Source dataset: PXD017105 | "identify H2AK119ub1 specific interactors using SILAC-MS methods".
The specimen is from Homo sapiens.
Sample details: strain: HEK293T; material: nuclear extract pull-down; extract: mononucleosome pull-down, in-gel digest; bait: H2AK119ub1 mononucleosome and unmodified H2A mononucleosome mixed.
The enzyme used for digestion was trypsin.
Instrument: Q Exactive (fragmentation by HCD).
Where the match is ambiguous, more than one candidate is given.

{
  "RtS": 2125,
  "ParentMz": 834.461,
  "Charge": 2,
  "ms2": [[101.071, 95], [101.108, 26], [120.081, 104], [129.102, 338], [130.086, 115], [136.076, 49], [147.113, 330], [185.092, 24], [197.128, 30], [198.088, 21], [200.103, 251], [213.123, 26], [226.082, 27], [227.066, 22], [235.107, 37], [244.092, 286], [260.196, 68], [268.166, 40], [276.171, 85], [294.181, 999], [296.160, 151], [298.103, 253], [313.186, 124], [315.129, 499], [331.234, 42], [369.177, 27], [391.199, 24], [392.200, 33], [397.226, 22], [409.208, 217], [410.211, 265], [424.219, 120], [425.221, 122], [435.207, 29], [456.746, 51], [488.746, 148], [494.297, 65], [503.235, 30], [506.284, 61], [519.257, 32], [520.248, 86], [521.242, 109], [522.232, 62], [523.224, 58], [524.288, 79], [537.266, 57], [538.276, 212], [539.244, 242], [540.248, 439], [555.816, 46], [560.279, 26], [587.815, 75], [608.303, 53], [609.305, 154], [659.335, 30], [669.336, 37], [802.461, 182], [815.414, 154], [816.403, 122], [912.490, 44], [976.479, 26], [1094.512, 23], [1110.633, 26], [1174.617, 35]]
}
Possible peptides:
* RKTVTAM(ox)D(cam)VVYALK [very low, 20%]
* RK(cam)TVTAM(ox)DVVYALK [very low, 10%]
* (cam)-RKTVTAM(ox)DVVYALK [very low, 5%]
Too few site-determining ions to place the modification firmly.
Observed mass: 1666.907 Da
Peak labels, assuming the first: 101.11 immonium K, 129.10 y1-H2O, 130.09 y1-NH3, 136.08 immonium Y, 147.11 y1, 260.20 y2, 331.23 y3, 488.75 b8++, 494.30 y4, 538.28 b9++, 587.82 b10++, 669.34 b11++, 802.46 precursor-CH4SO++, 912.49 b8-CH4SO, 976.48 b8, 1174.62 b10